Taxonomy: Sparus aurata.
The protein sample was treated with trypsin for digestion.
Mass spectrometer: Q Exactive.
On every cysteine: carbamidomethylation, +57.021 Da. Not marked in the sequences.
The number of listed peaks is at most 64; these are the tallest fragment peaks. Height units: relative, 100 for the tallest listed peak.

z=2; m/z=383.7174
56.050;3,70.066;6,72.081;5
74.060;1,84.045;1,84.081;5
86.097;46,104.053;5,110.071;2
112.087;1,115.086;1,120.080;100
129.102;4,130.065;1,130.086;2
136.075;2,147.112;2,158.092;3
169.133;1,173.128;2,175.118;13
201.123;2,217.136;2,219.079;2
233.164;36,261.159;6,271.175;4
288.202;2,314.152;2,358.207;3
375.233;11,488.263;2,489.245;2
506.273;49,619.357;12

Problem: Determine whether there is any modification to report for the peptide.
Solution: Negative.

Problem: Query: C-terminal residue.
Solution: K = lysine.

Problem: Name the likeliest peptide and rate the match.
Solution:
1. TVAHPNK (strong)

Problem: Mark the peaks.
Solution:
147.112	y1
358.207	y3
201.123	b2
506.273	b5
129.102	y1-H2O
130.086	y1-NH3
488.263	b5-H2O
74.060	a1
173.128	a2
70.066	P immonium
72.081	V immonium
84.081	K-NH3 immonium
110.071	H immonium

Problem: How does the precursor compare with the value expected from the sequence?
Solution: With a calculated m/z of 383.7139, the error comes to +9.0 ppm.